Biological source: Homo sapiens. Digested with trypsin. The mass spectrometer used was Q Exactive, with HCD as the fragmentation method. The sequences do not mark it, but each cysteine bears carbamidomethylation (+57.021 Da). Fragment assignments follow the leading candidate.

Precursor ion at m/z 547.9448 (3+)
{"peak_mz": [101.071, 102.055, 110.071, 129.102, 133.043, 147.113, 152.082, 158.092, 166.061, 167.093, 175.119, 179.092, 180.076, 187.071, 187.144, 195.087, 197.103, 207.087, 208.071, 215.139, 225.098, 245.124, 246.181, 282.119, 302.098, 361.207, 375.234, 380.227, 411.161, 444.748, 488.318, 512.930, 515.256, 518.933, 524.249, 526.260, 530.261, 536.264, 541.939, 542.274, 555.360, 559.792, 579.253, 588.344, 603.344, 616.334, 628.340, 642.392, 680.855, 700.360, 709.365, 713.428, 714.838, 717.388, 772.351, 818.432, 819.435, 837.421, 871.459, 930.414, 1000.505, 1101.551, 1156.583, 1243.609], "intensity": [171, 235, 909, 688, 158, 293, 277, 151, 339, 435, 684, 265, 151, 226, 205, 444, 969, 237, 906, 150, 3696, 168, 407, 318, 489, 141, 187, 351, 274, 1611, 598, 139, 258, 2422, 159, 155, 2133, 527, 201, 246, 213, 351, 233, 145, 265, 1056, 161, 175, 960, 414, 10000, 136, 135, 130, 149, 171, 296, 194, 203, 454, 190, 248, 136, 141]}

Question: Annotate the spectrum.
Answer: 175.119 is y1; 375.234 is y3; 488.318 is y4; 603.344 is y5; 380.227 is y6²⁺; 444.748 is y7²⁺; 559.792 is y9²⁺; 616.334 is y10²⁺; 680.855 is y11²⁺; 709.365 is y12²⁺; 518.933 is y13³⁺; 225.098 is b2; 282.119 is b3; 411.161 is b4; 524.249 is b5; 158.092 is y1-NH3; 245.124 is y2-NH3; 871.459 is y7-NH3; 1000.505 is y8-NH3; 1101.551 is y9-NH3; 700.360 is y12-H2O²⁺; 207.087 is b2-H2O; 197.103 is a2; 541.939 is precursor-H2O³⁺; 167.093 is internal HG-CO; 187.071 is internal GE; 187.144 is internal IT-CO; 195.087 is internal HG; 215.139 is internal IT; 102.055 is immonium E; 110.071 is immonium H; 542.274 is precursor-H2O³⁺ isotope

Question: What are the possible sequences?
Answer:
* SHGEITEERDILSR 99%